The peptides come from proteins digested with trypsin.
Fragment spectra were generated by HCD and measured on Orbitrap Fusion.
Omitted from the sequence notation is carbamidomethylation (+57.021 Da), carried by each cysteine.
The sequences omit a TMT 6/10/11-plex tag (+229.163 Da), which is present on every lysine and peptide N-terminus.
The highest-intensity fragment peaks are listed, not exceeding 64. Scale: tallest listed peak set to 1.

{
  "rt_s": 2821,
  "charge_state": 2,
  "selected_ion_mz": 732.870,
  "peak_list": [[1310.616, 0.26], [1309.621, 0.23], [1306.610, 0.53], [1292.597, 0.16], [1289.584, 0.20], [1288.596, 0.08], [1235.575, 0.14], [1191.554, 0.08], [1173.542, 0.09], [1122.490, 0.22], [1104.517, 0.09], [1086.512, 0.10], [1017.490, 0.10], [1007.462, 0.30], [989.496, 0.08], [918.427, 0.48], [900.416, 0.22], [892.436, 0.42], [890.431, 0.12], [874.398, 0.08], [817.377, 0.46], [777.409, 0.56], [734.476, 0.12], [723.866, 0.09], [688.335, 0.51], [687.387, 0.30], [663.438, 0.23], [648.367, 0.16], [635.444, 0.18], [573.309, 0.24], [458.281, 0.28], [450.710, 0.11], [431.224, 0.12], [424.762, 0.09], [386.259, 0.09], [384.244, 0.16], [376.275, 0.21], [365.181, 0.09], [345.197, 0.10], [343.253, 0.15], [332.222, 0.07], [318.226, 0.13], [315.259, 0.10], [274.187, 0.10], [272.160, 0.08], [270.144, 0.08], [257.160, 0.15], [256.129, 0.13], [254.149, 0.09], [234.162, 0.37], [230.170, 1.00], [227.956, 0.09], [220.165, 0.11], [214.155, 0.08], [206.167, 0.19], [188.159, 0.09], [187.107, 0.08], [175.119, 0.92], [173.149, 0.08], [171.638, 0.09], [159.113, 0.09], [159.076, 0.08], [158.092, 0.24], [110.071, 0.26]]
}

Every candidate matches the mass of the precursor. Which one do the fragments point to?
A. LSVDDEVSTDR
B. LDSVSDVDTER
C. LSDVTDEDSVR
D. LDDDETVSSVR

D: LDDDETVSSVR. Totals of matched b and y ions: 3 for A, 5 for B, 7 for C and 16 for D.

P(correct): 0.99
Peaks accounted for:
175.119 → y1
274.187 → y2
648.367 → y6
777.409 → y7
892.436 → y8
1007.462 → y9
1122.490 → y10
343.253 → b1
458.281 → b2
573.309 → b3
688.335 → b4
817.377 → b5
918.427 → b6
1017.490 → b7
1104.517 → b8
1191.554 → b9
158.092 → y1-NH3
257.160 → y2-NH3
431.224 → y4-NH3
900.416 → b6-H2O
1086.512 → b8-H2O
1173.542 → b9-H2O
315.259 → a1
890.431 → a6
989.496 → a7
723.866 → p-H2O^2
159.113 → int(VS-CO)
187.107 → int(VS)
230.170 → whole tag